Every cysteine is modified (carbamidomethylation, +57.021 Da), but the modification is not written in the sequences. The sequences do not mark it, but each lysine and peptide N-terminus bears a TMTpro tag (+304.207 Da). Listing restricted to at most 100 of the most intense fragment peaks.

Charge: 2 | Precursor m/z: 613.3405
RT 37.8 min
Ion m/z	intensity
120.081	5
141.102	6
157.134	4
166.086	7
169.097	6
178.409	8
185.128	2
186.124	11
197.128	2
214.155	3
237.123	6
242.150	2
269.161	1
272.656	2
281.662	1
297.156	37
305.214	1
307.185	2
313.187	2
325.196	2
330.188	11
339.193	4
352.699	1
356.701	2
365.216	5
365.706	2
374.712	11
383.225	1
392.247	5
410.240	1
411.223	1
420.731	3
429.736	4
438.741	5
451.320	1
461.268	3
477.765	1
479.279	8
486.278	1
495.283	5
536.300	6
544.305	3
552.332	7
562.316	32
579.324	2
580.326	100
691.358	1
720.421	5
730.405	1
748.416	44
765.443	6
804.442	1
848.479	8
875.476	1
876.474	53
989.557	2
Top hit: SSTPAQLAF
Certainty: firm
Calculated mass: 1224.6675 Da
Mass error: -0.9 ppm
Bonds covered: 7 of 8
Protein: Host cell factor 1 (HCFC1, P51610)
Position in protein: 1940-1948
Taxon: Homo sapiens
Cleavage: one end was not made by the enzyme
Order not shown by the fragments: P4-A5
Peak identities: y(1) = 166.09, y(2) = 237.12, b(1) = 392.25, b(2) = 479.28, b(3) = 580.33, b(5) = 748.42, b(6) = 876.47, b(7) = 989.56, b(2)-H2O = 461.27, b(3)-H2O = 562.32, b(5)-H2O = 730.41, a(3) = 552.33, a(5) = 720.42, a(6) = 848.48, int. PA-CO = 141.10, int. LA-CO = 157.13, int. PA = 169.10, int. LA = 185.13, int. QL-CO = 214.16, int. QL = 242.15, int. PAQ = 297.16, int. AQL = 313.19, int. PAQL = 410.24, imm(F) = 120.08, tag ion = 305.21

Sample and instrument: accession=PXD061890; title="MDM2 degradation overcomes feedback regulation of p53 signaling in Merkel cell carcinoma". Sample origin: Homo sapiens. Cells lysed in 8 M urea/EPPS, reduced (TCEP), alkylated (iodoacetamide), methanol-chloroform precipitated, trypsin digested, TMT labelled and fractionated; analysed on Orbitrap Fusion Lumos. For digestion, trypsin was used. Acquired on Orbitrap Fusion Lumos with HCD.